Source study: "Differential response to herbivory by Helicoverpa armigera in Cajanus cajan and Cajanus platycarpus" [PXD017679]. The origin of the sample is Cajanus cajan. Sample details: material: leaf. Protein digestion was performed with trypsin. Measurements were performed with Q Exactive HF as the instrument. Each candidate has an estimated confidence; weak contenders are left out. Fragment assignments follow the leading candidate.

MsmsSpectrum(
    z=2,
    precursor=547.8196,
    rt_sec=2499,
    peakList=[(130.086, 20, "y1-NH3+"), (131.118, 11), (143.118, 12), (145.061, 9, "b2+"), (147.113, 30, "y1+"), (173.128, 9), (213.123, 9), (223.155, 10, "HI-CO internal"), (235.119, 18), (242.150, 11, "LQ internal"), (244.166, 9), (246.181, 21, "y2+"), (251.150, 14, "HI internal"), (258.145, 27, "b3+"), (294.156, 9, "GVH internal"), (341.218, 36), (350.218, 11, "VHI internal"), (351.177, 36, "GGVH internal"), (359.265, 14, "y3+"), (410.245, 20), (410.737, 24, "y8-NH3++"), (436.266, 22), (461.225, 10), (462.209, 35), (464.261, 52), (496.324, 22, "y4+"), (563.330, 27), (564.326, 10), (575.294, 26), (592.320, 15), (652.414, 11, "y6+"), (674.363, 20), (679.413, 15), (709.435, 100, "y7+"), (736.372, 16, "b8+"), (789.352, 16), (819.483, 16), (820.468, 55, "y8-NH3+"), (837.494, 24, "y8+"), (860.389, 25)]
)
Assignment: SGLQGGVHIVK
Conf.: 0.99
Other contenders: nothing close
Modifications: none; Molecular formula: C48H83N15O14; Error: +0.2 ppm; Backbone bonds with an ion: 8 of 10; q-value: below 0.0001; Precursor neutral mass: 1093.625 Da; Residues the ladder does not order: S1-G2, G6-V7